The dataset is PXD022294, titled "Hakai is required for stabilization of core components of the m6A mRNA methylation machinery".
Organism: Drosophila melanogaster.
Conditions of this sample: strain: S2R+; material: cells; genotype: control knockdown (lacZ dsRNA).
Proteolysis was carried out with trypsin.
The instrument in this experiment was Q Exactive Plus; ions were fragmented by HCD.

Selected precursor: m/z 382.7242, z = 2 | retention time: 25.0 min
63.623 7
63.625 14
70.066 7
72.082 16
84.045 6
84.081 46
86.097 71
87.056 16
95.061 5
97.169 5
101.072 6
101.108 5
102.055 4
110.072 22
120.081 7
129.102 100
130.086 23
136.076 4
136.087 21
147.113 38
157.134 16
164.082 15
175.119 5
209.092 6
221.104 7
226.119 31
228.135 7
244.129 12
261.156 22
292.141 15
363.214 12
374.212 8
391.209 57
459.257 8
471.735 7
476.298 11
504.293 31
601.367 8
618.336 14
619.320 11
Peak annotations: 147.113 = y1+ +K, 261.156 = y2+ +N, 601.367 = y6+, 164.082 = b1+ +(+26.02)-H, 221.104 = b2+ +G, 292.141 = b3+ +A, 391.209 = b4+ +V, 504.293 = b5+ +I, 618.336 = b6+ +N, 129.102 = y1-H2O+, 130.086 = y1-NH3+, 244.129 = y2-NH3+, 136.087 = a1+, 363.214 = a4+, 476.298 = a5+, 374.212 = precursor-NH3++, 228.135 = internal IN, 72.082 = immonium V, 84.081 = immonium K-NH3, 86.097 = immonium L/I, 87.056 = immonium N, 101.108 = immonium K, 110.072 = immonium H
Rank 1: (+26.02)-HGAVINK, probability 85%
Mods: an acetaldehyde adduct on the N-terminus
Mass error: -0.3 ppm
Cleavages seen: 6 of 6
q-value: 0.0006
From protein: Drosophila dodeca-satellite protein 1 (Dp1, Q9U982)
Location: 1092-1098
Species: Drosophila melanogaster
Order not fixed by the main ion series: none